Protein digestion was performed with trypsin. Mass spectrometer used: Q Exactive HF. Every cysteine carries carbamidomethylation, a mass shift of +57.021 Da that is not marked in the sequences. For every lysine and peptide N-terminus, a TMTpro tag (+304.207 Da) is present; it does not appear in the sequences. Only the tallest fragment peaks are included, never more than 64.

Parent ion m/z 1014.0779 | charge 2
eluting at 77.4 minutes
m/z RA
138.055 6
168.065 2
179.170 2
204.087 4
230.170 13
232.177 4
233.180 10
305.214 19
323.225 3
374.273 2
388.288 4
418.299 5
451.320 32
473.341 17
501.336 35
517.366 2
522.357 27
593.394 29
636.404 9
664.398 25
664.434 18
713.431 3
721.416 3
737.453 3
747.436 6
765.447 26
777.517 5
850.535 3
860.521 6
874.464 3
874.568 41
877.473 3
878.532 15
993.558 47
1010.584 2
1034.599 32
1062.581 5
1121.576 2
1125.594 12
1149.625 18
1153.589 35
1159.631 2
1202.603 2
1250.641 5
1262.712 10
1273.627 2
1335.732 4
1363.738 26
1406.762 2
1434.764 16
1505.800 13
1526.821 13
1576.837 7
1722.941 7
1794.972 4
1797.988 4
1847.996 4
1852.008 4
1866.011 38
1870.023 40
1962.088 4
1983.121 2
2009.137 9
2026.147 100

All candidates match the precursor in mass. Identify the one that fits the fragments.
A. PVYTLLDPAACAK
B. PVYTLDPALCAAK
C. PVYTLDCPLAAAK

C. Matched b and y ions: 12 for A, 16 for B and 20 for C.

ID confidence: 99%
What each peak is: 451.320 y1 | 522.357 y2 | 593.394 y3 | 664.434 y4 | 777.517 y5 | 874.568 y6 | 1034.599 y7 | 1149.625 y8 | 1262.712 y9 | 1526.821 y11 | 501.336 b2 | 664.398 b3 | 765.447 b4 | 878.532 b5 | 993.558 b6 | 1153.589 b7 | 1250.641 b8 | 1434.764 b10 | 1505.800 b11 | 1576.837 b12 | 747.436 b4-H2O | 860.521 b5-H2O | 374.273 a1 | 473.341 a2 | 636.404 a3 | 737.453 a4 | 850.535 a5 | 1125.594 a7 | 1406.762 a10 | 305.214 whole tag